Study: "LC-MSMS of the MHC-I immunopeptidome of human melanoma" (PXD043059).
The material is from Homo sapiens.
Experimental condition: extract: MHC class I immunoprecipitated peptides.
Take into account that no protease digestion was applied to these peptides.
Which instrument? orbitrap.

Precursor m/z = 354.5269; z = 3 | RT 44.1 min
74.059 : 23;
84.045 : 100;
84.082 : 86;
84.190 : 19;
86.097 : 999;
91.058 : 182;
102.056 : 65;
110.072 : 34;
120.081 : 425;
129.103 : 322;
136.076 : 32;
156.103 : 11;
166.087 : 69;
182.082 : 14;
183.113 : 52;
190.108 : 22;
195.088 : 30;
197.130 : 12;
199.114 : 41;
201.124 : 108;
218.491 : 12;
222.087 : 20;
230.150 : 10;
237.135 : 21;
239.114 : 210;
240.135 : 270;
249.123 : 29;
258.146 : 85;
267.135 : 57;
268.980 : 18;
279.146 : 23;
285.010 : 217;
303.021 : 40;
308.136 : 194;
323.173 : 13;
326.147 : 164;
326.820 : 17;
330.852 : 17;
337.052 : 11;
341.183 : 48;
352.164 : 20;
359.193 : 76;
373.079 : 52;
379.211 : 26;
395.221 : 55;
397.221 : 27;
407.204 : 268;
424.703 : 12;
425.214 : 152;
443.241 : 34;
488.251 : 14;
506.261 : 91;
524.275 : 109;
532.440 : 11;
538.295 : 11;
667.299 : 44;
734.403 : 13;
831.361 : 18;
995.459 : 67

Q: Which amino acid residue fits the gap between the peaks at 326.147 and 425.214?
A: Gap 99.067: valine (V), residue mass 99.068.

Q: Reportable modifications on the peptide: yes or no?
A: Nope.

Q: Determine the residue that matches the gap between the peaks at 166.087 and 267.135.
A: That is a gap of 101.048, so it matches threonine (T) (residue mass 101.048).

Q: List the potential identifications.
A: THSVIEKTF
Conf.: near certain

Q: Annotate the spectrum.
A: {"74.06": "a1", "84.05": "immonium E-H2O", "84.08": "immonium K-NH3", "86.10": "immonium L/I", "102.06": "immonium E", "110.07": "immonium H", "120.08": "immonium F", "166.09": "y1", "230.15": "int. KT", "239.11": "b2", "240.14": "int. EK-H2O", "249.12": "y2-H2O", "258.15": "int. EK", "267.14": "y2", "308.14": "b3-H2O", "326.15": "b3", "341.18": "int. EKT-H2O", "359.19": "int. EKT", "397.22": "a4", "407.20": "b4-H2O", "425.21": "b4", "506.26": "y4-H2O", "524.28": "y4", "538.30": "b5"}

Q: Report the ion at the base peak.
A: Ion: immonium L/I. m/z: 86.097. Corresponds to the immonium ion of leucine or isoleucine.

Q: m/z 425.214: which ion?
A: For m/z 425.214, the assignment is b4: the first 4 residues (THSV), charge 1+.